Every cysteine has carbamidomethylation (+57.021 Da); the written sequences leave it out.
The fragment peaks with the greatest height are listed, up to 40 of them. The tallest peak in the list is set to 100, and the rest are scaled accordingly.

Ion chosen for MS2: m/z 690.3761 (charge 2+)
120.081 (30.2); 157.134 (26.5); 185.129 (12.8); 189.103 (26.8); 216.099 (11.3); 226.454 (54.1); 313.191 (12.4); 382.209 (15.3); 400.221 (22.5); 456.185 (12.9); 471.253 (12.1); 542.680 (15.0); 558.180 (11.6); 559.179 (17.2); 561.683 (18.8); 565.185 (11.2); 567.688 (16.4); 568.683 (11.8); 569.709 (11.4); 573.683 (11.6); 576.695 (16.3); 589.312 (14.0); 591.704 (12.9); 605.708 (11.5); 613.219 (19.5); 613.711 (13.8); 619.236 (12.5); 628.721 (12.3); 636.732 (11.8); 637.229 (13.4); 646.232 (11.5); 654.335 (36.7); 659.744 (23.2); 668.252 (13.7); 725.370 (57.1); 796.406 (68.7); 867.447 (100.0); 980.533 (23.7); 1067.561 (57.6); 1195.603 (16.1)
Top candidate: AIQSLAAAAEAAHR - almost certain
Modifications: none
Explained intensity: 51%
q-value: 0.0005
Order not fixed by the main ion series: A1-I2, A9-R14
Explained peaks:
120.081 (30.2) = unknown; 157.134 (26.5) = a2; 185.129 (12.8) = b2; 189.103 (26.8) = unknown; 216.099 (11.3) = int(QS); 226.454 (54.1) = unknown; 313.191 (12.4) = b3; 382.209 (15.3) = b4-H2O; 400.221 (22.5) = b4; 456.185 (12.9) = unknown; 471.253 (12.1) = unknown; 542.680 (15.0) = unknown; 558.180 (11.6) = unknown; 559.179 (17.2) = unknown; 561.683 (18.8) = unknown; 565.185 (11.2) = unknown; 567.688 (16.4) = unknown; 568.683 (11.8) = unknown; 569.709 (11.4) = unknown; 573.683 (11.6) = unknown; 576.695 (16.3) = unknown; 589.312 (14.0) = y12-H2O^2; 591.704 (12.9) = unknown; 605.708 (11.5) = unknown; 613.219 (19.5) = unknown; 613.711 (13.8) = unknown; 619.236 (12.5) = unknown; 628.721 (12.3) = unknown; 636.732 (11.8) = unknown; 637.229 (13.4) = unknown; 646.232 (11.5) = unknown; 654.335 (36.7) = y6; 659.744 (23.2) = unknown; 668.252 (13.7) = unknown; 725.370 (57.1) = y7; 796.406 (68.7) = y8; 867.447 (100.0) = y9; 980.533 (23.7) = y10; 1067.561 (57.6) = y11; 1195.603 (16.1) = unknown

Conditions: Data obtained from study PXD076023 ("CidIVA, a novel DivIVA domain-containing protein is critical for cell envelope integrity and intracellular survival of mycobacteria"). The peptides result from digestion with trypsin. Data were collected with HCD fragmentation on orbitrap.